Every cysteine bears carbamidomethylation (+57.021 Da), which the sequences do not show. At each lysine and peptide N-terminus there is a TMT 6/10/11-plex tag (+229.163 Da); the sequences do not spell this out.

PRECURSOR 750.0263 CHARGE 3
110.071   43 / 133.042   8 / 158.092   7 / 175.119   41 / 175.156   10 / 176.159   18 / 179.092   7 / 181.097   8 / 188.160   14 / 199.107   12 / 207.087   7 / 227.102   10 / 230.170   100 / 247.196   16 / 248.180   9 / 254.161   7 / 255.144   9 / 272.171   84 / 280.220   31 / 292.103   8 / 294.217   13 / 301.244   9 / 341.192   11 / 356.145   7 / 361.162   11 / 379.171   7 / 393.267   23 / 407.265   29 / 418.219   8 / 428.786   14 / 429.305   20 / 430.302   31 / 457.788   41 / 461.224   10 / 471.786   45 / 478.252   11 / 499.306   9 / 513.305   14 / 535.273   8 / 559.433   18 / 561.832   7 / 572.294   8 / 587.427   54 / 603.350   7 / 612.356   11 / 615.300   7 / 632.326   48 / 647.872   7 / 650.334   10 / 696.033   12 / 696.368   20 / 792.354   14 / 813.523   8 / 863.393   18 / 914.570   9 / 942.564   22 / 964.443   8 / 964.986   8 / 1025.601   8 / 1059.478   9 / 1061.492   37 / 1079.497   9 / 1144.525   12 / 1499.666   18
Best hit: KPEEM(ox)PTACPGHS(ph)PR 99%
Modified residues: oxidation on M5 and phosphorylation on S13 | Molecular formula: C86[13C]8H153N24[15N]2O31PS2 | Bond coverage: 5 of 14 | Protein: SWI/SNF-related matrix-associated actin-dependent regulator of chromatin subfamily A-like protein 1 (SMARCAL1, Q9NZC9) | Taxon: Homo sapiens | Residues the ladder does not order: P2-E3, M5-S13
Marked peaks: 230.17 -> whole tag, 272.17 -> y2, 587.43 -> b1, 632.33 -> y6-H3PO4, 471.79 -> b4²⁺, 110.07 -> imm. H, 175.12 -> y1, 1061.49 -> y10-H3PO4, 407.27 -> b3²⁺, 942.56 -> b4, 559.43 -> a1, 863.39 -> y8-H3PO4, 792.35 -> y7-H3PO4, 294.22 -> b1²⁺, 199.11 -> int. PT, 478.25 -> y4-H3PO4, 341.19 -> y3-H3PO4, 227.10 -> int. PE, 914.57 -> a4, 255.14 -> y2-NH3, 813.52 -> b3, 133.04 -> imm. C(cam), 181.10 -> int. PT-H2O, 535.27 -> y5-H3PO4, 964.44 -> y9-H3PO4, 1025.60 -> b5-CH4SO, 254.16 -> y2-H2O, 158.09 -> y1-NH3, 356.15 -> int. PEE

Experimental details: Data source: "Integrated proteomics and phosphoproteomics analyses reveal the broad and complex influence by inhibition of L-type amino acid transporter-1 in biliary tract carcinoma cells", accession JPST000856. The biological material was derived from Homo sapiens. Conditions of this sample: strain: KKU-100; material: biliary tract cancer cells; extract: IMAC phosphopeptide enrichment. Proteins were cut into peptides with trypsin. MS/MS acquired on Q Exactive.